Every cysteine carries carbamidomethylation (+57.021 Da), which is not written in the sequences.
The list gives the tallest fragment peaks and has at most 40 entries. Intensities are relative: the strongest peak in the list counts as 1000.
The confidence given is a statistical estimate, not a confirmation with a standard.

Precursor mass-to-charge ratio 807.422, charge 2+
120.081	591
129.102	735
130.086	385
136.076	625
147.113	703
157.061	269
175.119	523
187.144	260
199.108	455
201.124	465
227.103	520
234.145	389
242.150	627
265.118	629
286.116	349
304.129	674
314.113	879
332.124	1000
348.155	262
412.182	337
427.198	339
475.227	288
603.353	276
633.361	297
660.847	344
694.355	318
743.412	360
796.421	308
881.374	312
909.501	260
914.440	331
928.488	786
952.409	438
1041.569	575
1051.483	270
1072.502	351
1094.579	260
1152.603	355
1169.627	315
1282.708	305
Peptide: EW[Oxidation]IQLSTHNQTLK
Match probability: 0.75
Fragment assignments: y1 +K at 147.113, y8 at 928.488, y9 +L at 1041.569, y10 +Q at 1169.627, y11 +I at 1282.708, b2 +EW[Oxidation] at 332.124, y1-H2O at 129.102, y1-NH3 at 130.086, y10-NH3 at 1152.603, b2-H2O at 314.113, b3-H2O at 427.198, a2 at 304.129

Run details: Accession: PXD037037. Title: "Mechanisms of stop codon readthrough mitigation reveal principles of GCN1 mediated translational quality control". The study's record names Caenorhabditis elegans and Homo sapiens. Protease: trypsin. The peptide ions were fragmented by HCD; the mass spectrometer was Q Exactive HF.